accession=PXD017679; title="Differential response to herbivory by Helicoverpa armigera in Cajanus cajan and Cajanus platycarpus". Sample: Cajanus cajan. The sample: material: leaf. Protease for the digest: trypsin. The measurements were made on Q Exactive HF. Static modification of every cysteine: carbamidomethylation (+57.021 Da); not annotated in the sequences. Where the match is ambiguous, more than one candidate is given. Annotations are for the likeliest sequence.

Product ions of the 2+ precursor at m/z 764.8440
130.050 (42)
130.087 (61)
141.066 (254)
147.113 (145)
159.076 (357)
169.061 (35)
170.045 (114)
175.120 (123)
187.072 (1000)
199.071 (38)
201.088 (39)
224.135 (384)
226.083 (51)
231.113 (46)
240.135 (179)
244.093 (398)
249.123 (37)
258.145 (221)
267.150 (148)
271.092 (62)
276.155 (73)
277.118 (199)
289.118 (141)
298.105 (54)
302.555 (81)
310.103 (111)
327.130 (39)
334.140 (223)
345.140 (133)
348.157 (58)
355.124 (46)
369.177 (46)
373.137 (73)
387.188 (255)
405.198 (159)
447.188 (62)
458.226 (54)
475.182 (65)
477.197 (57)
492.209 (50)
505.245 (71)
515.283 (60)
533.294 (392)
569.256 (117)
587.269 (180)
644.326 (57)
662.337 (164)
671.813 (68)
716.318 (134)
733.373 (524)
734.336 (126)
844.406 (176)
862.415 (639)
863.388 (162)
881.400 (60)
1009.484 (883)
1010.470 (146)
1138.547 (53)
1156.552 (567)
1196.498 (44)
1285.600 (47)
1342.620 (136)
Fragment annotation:
130.087 y1-NH3
147.113 y1
159.076 a2
169.061 b2-H2O
187.072 b2
201.088 int EA
226.083 b3-H2O
244.093 b3
249.123 int EF-CO
258.145 y2-H2O
276.155 y2
277.118 int EF
334.140 int GEF
345.140 a4
348.157 int FEA
355.124 b4-H2O
373.137 b4
387.188 y3-H2O
405.198 y3
458.226 int EAEK
477.197 int FEAE
505.245 y8++
515.283 y4-H2O
533.294 y4
644.326 y5-H2O
662.337 y5
671.813 y11++
733.373 y6
844.406 y7-H2O
862.415 y7
1009.484 y8
1138.547 y9-H2O
1156.552 y9
1285.600 y10
1342.620 y11
Best candidate: GEGEFFEAEKEEK, secure
Calculated mass: 1527.6729 Da
Precursor error: +0.3 ppm
Protein match: 60S ribosomal protein L6 (KK1_004957, A0A151TZ72)
Position in protein: 170-182
Protein's organism: Cajanus cajan
Observed mass: 1527.673 Da
Order taken from the database: G1-E2